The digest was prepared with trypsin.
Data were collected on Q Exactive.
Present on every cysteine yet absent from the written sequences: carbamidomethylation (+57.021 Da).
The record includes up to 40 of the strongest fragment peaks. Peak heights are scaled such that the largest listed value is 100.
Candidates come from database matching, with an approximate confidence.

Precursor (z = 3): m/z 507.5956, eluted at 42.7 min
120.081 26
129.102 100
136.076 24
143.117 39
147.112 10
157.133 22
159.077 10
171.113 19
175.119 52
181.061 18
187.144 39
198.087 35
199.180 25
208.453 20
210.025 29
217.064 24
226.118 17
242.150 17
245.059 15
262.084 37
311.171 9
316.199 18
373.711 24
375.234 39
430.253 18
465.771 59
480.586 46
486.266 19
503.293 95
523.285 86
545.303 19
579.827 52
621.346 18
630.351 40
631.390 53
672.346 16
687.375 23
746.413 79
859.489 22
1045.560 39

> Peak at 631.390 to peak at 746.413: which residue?
The spacing of 115.023 matches aspartate (D), whose residue mass is 115.027.

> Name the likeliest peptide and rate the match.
{"M(ox)NTLDALDKQSLR": "high, 99%"}

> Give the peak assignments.
ion	m/z
y1	175.119
b2-CH4SO	198.087
b2-NH3	245.059
b2	262.084
y5²⁺	316.199
y6²⁺	373.711
y3	375.234
y7²⁺	430.253
y8²⁺	465.771
y4-NH3	486.266
y4	503.293
y9²⁺	523.285
y10²⁺	579.827
y11-H2O²⁺	621.346
y11²⁺	630.351
y5	631.390
y12²⁺	687.375
y6	746.413
y9	1045.560

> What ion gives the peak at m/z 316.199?
Peak at m/z 316.199, assigned y5²⁺: the last 5 residues (KQSLR), charge 2+.

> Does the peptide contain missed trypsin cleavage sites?
It contains 1, located after K9.

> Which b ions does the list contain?
b2.

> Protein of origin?
Large ribosomal subunit protein bL19 (rplS, A0A9R0U7B2), residues 1 to 13.